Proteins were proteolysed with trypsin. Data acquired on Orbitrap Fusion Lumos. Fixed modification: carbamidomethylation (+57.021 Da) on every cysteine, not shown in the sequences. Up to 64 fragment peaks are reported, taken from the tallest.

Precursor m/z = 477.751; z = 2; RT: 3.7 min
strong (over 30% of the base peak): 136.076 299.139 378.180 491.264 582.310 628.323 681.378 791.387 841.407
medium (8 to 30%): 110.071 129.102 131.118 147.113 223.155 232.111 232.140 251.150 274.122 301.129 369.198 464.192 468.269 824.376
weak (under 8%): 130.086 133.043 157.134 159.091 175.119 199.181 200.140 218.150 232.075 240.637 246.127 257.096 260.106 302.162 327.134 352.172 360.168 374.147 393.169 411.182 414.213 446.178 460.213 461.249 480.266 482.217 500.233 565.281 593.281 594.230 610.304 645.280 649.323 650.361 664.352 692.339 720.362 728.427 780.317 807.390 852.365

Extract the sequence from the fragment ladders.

A neutral mass of 953.487 Da follows from the precursor at m/z 477.751 with charge 2+.

For the y series, read from the C-terminus and start from water plus a proton (19.018):
y1 175.119: +156.101 = R
y2 232.140: +57.021 = G
y3 369.198: +137.058 = H
y4 468.269: +99.071 = V
y5 582.310: +114.041 = N
y6 681.378: +99.068 = V
y7 841.407: +160.029 = C(+57.02)
MH+ exceeds the last y ion by 113.09, corresponding to L/I

The peptide that matches is ICVNVHGR, with a calculated mass of 953.487 Da. Caveat: nothing in these steps tells L from I.

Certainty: 99%
Labelled peaks: 110.071 immonium H, 133.043 immonium C(cam), 175.119 y1+, 232.140 y2+, 246.127 a2+, 274.122 b2+, 352.172 y3-NH3+, 369.198 y3+, 374.147 internal CVN, 468.269 y4+, 565.281 y5-NH3+, 582.310 y5+, 664.352 y6-NH3+, 681.378 y6+, 824.376 y7-NH3+, 841.407 y7+
Probable co-eluting peptide: YYHICAK (2+), giving 147.113 y1+, 218.150 y2+, 327.134 b2+, 378.180 y3+, 464.192 b3+, 491.264 y4+, 628.323 y5+, 791.387 y6+